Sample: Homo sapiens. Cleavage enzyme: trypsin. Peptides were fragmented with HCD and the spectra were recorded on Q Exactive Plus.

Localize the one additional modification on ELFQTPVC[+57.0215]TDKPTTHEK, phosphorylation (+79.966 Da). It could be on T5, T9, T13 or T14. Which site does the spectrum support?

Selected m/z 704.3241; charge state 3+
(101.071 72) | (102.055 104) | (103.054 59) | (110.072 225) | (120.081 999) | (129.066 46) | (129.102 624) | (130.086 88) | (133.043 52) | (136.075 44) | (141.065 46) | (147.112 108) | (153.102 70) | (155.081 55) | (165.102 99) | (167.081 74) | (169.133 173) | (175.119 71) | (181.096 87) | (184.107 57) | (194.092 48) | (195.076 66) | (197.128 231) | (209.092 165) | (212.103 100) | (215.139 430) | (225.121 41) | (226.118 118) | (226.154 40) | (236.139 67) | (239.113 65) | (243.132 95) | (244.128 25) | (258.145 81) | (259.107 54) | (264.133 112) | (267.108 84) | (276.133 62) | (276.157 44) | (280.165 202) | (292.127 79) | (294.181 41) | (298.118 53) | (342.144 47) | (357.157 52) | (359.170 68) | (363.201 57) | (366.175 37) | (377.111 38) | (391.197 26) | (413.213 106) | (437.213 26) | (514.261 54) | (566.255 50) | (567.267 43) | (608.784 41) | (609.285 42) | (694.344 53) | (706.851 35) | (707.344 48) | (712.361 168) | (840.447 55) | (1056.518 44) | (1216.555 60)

T5 accounts for y10++ at 608.784, y9 at 1056.518 and y10 at 1216.555, which T9 cannot do. There is a fit between y6 at 712.361, y7 at 840.447 and y10 at 1216.555 and T5, and none between y6 at 712.361, y7 at 840.447 and y10 at 1216.555 and T13. Fits T5, not T14: y6 at 712.361, y7 at 840.447 and y10 at 1216.555. The modification is located at T5, i.e. ELFQT[+79.9663]PVC[+57.0215]TDKPTTHEK.

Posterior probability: 0.99
Assigned peaks:
F immonium 120.081
y1-H2O 129.102
a2 215.139
internal PV 197.128
H immonium 110.072
internal PV-CO 169.133
y6 712.361
y1 147.112
y3 413.213
a1 102.055
b2 243.132
y1-NH3 130.086
internal HE 267.108
y2-H2O 258.145
Q immonium 101.071
internal TH 239.113
internal FQ 276.133
y10 1216.555
y7 840.447
y4 514.261
y6-H2O 694.344
internal PVC[+57.0215] 357.157
C(cam) immonium 133.043
internal PTTHE 566.255
y2 276.157
y9 1056.518
y10++ isotope 609.285
b2-H2O 225.121
y10++ 608.784
internal KP 226.154
internal C[+57.0215]TD 377.111
y12++ 706.851
internal PTTH 437.213
internal DK 244.128